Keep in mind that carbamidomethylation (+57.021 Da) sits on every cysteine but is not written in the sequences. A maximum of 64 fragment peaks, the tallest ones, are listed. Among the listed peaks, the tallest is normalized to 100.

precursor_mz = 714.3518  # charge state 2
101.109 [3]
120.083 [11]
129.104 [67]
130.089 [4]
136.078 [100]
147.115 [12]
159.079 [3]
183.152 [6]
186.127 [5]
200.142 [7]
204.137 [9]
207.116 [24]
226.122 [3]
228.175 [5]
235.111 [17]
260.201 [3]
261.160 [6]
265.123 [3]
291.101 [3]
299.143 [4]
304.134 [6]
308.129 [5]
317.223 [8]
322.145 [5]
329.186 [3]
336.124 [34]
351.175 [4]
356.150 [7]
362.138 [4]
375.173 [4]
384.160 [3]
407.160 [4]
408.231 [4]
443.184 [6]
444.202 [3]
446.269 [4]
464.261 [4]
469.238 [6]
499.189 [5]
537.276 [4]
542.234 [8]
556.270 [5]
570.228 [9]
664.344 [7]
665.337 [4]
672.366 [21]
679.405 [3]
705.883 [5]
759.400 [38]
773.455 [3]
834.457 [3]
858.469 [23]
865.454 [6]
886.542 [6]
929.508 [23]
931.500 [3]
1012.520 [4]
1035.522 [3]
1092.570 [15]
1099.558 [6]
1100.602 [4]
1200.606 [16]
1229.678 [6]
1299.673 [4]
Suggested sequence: DGYYAVSPEEIGK (99%)
Mods: none
Calculated monoisotopic mass: 1426.6616 Da
Bonds covered: 9 of 12
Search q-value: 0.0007
Protein match: ABC transporter substrate-binding protein (BTBSAS_10010, A0A1D2KS97)
Residues whose order the peaks leave open: D1-Y3, P8-E9
Peak annotations:
y_1: 147.12
y_2: 204.14
y_3: 317.22
y_4: 446.27
y_6: 672.37
y_7: 759.40
y_8: 858.47
y_9: 929.51
y_10: 1092.57
b_3: 336.12
b_4: 499.19
b_5: 570.23
y_1-18: 129.10
y_1-17: 130.09
y_2-18: 186.13
a_3: 308.13
a_5: 542.23
int(YA-28): 207.12
int(YA): 235.11
int(PEE): 356.15
int(GYY): 384.16
int(SPEE): 443.18
int(PEEI): 469.24
immonium K: 101.11
immonium Y: 136.08
Another precursor seems to contribute: KVTSFSLQEFNK (2+, m/z 714.39): b_2 228.18, y_2 261.16, y_3 408.23, y_4 537.28, y_5 665.34, y_7 865.45, y_8 1012.52, y_9 1099.56, y_10 1200.61, y_11 1299.67

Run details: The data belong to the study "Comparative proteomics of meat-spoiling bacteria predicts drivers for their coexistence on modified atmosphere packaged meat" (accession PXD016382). Conditions of this sample: material: bacterial cells; medium: meat simulation medium; time: exponential growth phase. Proteolysis was carried out with trypsin. The instrument was Q Exactive HF-X, and the fragmentation method was HCD.